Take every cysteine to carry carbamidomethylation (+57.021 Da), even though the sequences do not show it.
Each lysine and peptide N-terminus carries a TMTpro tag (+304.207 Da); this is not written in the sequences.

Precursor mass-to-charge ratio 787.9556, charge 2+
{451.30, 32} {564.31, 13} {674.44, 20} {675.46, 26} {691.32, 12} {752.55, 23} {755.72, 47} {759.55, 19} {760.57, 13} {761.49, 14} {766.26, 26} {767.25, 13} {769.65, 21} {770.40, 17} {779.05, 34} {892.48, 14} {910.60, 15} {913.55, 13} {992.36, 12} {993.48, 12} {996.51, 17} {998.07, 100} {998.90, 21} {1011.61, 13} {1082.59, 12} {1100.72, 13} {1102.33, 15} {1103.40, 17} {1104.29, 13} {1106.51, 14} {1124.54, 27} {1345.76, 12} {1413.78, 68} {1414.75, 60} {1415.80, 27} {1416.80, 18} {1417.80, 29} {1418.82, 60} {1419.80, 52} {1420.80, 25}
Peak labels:
y1: 451.30
y2: 564.31
y4: 752.55
precursor-H2O++: 779.05
b6-H2O: 892.48
b6: 910.60
b7-H2O: 993.48
b7: 1011.61
y7: 1082.59
b8-H2O: 1106.51
b8: 1124.54
Best hit: STGSWSTLK, probability 99%
PTMs: only the fixed ones
Calculated mass: 1573.8961 Da
Error: +0.3 ppm
Explained intensity: 21%
Bonds covered: 5 of 8
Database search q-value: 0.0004
Taxon: Homo sapiens
Measured neutral mass: 1573.897 Da

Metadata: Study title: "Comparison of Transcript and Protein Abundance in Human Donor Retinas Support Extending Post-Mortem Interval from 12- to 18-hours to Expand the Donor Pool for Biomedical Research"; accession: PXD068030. Sample source (organism): Homo sapiens. Sample details: material: retina (macular punch inferior to fovea); mixed in multiplex: post-mortem interval 12 h and 18 h, 7 donors; fraction: high pH fraction 28% acetonitrile. Proteins were digested with trypsin. Fragmentation: CID; instrument: Orbitrap Eclipse. Fragments were measured at unit resolution, so match them within 0.5 m/z.